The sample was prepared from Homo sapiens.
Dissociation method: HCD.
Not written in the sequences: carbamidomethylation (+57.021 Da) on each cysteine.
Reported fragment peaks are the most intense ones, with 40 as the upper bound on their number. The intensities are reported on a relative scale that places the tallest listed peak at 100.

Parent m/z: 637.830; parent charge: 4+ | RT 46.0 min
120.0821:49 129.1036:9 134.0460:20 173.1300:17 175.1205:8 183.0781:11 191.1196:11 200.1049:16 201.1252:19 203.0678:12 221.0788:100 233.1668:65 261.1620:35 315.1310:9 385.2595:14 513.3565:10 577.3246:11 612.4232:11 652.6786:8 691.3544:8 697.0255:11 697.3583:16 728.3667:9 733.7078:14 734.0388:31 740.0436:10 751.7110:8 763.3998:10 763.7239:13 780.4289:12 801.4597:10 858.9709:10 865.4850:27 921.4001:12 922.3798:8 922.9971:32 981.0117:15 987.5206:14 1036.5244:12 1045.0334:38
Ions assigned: 120.08 imm(F) | 200.10 internal AQ | 233.17 a2 | 261.16 b2 | 315.13 internal AQD | 577.32 y15(3+) | 697.03 y18(3+) | 697.36 y18(3+) iso1 | 728.37 b13(2+) | 780.43 y13(2+) | 865.49 y15(2+) | 923.00 y16(2+) | 987.52 y17(2+) | 1036.52 y18-17(2+) | 1045.03 y18(2+)
Peptide: IFAQDEN(+0.98)GINRPVCSYVKPLRA
Confidence: 0.90
Alternative assignments: none
Chemical formula: C112H178N32O34S
Monoisotopic mass: 2547.2904 Da
Backbone bonds with an ion: 7 of 21
Protein match: Centrosomal protein of 76 kDa (CEP76, Q8TAP6)
Residues: 308-329
Observed mass: 2547.291 Da